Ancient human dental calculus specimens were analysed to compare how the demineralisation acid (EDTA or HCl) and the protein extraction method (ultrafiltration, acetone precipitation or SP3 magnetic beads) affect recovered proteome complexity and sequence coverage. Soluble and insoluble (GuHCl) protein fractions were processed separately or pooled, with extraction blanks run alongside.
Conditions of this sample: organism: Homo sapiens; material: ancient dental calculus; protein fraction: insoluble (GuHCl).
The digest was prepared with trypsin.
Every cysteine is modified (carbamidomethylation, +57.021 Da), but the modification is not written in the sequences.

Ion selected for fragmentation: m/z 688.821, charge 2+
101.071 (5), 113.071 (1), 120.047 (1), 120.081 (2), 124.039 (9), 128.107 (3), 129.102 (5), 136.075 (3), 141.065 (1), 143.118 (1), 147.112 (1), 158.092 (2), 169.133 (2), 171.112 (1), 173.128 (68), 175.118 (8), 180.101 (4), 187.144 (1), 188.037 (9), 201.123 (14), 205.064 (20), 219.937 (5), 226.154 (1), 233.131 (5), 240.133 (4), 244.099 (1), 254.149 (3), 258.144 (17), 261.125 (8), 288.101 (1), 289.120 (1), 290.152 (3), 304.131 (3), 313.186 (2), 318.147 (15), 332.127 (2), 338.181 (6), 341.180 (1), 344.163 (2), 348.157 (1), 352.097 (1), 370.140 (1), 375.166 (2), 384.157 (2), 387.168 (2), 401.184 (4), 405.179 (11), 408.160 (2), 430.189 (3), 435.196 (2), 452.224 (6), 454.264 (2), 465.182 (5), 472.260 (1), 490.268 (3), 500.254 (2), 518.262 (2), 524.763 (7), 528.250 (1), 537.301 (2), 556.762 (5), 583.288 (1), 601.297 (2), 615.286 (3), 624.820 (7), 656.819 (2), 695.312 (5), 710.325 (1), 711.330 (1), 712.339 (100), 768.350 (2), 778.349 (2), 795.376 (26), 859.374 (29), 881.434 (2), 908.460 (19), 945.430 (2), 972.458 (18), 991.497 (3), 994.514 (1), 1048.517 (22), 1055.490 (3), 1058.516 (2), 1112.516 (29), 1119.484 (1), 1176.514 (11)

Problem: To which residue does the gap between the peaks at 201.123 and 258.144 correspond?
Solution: The difference is 57.021, which corresponds to glycine (G), residue mass 57.021.

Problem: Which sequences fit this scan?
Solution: TVGM[+15.9949]IM[+15.9949]PYNYR 99%

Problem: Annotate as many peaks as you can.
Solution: 175.118 [y1] | 338.181 [y2] | 452.224 [y3] | 615.286 [y4] | 712.339 [y5] | 859.374 [y6] | 430.189 [y6++] | 972.458 [y7] | 1119.484 [y8] | 1176.514 [y9] | 201.123 [b2] | 258.144 [b3] | 405.179 [b4] | 518.262 [b5] | 158.092 [y1-NH3] | 435.196 [y3-NH3] | 695.312 [y5-NH3] | 348.157 [y5-NH3++] | 795.376 [y6-CH4SO] | 908.460 [y7-CH4SO] | 1055.490 [y8-CH4SO] | 1112.516 [y9-CH4SO] | 240.133 [b3-H2O] | 341.180 [b4-CH4SO] | 387.168 [b4-H2O] | 454.264 [b5-CH4SO] | 500.254 [b5-H2O] | 601.297 [b6-CH4SO] | 173.128 [a2] | 490.268 [a5] | 656.819 [p-CH4SO++] | 205.064 [int. GM[+15.9949]] | 233.131 [int. M[+15.9949]I-CO] | 261.125 [int. M[+15.9949]I] | 304.131 [int. VGM[+15.9949]] | 318.147 [int. GM[+15.9949]I] | 375.166 [int. PYN] | 408.160 [int. M[+15.9949]IM[+15.9949]] | 465.182 [int. GM[+15.9949]IM[+15.9949]] | 136.075 [imm. Y]

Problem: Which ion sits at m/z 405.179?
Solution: Identity of m/z 405.179: b4 - the first 4 residues (TVGM), charge 1+.

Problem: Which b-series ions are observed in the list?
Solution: b2, b3, b4 and b5.

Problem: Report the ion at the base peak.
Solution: The m/z 712.339 peak is y5, meaning the last 5 residues (PYNYR), charge 1+.

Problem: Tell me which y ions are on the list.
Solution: y1, y2, y3, y4, y5, y6, y7, y8 and y9.